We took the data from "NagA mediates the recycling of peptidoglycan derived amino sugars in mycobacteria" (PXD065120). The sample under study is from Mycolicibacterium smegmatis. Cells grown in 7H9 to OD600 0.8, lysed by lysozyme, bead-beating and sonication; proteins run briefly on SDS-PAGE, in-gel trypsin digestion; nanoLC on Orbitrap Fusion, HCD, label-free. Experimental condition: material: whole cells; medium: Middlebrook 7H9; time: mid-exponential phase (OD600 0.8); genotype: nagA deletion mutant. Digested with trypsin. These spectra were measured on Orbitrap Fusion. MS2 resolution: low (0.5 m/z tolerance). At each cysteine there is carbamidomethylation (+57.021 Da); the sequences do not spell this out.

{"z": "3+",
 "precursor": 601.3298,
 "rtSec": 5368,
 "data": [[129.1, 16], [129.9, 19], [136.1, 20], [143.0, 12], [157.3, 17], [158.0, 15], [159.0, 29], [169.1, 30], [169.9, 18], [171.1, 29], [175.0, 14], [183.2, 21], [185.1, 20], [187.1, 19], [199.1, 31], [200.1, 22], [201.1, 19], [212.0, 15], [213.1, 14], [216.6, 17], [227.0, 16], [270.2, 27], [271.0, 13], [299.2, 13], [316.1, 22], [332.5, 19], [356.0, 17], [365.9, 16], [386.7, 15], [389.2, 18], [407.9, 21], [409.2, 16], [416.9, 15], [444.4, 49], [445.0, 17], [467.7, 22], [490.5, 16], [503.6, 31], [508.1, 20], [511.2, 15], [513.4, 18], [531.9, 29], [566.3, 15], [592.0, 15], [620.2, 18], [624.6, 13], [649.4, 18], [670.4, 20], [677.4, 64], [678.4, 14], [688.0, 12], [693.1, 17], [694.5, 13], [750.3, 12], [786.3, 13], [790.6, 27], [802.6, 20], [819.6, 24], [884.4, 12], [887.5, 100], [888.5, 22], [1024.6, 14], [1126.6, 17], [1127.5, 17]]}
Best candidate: TPAFFLTHPLGVAAFGR, 0.99
Modified residues: none; Molecular formula: C87H128N22O20; Monoisotopic mass: 1800.9675 Da; Precursor error: +0.0 ppm; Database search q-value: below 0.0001; Protein: Major membrane protein I (MMP-I) (MSMEI_4424, I7FQA7); Location: 175-191; Observed mass: 1800.968 Da
Peak identities:
m/z 175.0: y1
m/z 790.6: y8
m/z 887.5: y9
m/z 444.4: y9²⁺
m/z 1024.6: y10
m/z 802.6: y15²⁺
m/z 199.1: b2
m/z 270.2: b3
m/z 592.0: b11²⁺
m/z 786.3: b15²⁺
m/z 171.1: a2
m/z 649.4: a6
m/z 620.2: y12²⁺ or y6
m/z 677.4: y7 or b6
m/z 888.5: y9 M+1